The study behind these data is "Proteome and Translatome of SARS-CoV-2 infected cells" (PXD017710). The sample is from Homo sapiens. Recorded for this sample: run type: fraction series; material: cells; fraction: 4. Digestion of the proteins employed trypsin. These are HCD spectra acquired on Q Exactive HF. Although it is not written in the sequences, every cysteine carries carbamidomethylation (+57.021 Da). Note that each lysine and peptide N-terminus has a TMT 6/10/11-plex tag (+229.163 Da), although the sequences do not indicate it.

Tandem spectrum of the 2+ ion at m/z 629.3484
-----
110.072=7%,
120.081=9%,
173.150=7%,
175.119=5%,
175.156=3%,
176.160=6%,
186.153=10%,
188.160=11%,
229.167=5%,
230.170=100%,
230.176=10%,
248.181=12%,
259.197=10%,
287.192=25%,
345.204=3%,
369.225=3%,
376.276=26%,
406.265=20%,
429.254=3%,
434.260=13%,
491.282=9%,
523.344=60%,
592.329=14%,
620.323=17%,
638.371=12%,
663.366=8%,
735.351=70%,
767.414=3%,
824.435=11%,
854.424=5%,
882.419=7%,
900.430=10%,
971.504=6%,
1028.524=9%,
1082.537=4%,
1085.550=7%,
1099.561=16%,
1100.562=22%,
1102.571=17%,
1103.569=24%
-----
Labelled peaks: 376.276 y1 +K | 523.344 y2 +F | 638.371 y3 +D | 767.414 y4 +E | 824.435 y5 +G | 971.504 y6 +F | 287.192 b1 +G | 434.260 b2 +F | 491.282 b3 +G | 620.323 b4 +E | 735.351 b5 +D | 882.419 b6 +F | 259.197 a1 | 406.265 a2 | 592.329 a4 | 854.424 a6 | 120.081 immonium F | 230.170 intact tag
Peptide: GFGEDFK
Confidence: 0.99
Calculated monoisotopic mass: 1256.6807 Da
Mass error: +1.2 ppm
Share of listed intensity explained: 68%
Protein: Beta-hexosaminidase subunit alpha (HEXA, P06865)
Species: Homo sapiens
Measured neutral mass: 1256.682 Da